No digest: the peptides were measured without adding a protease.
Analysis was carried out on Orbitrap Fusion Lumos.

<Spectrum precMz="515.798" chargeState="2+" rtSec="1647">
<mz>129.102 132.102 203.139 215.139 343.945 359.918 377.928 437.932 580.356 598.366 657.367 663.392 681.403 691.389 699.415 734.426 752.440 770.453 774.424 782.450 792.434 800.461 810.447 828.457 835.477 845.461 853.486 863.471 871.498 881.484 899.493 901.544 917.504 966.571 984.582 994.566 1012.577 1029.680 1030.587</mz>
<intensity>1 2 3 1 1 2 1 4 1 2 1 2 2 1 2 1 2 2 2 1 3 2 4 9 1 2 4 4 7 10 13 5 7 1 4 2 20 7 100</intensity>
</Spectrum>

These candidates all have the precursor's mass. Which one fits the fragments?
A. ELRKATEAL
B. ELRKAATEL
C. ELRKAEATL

Answer: A (ELRKATEAL).

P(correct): 0.99
Explained peaks: 1030.587 precursor | 899.493 b8 | 881.484 b8-H2O | 828.457 b7 | 871.498 a8 | 901.544 y8 | 810.447 b7-H2O | 203.139 y2 | 699.415 b6 | 681.403 b6-H2O | 132.102 y1 | 598.366 b5 | 770.453 y7-H2O | 800.461 a7 | 580.356 b5-H2O | 215.139 a2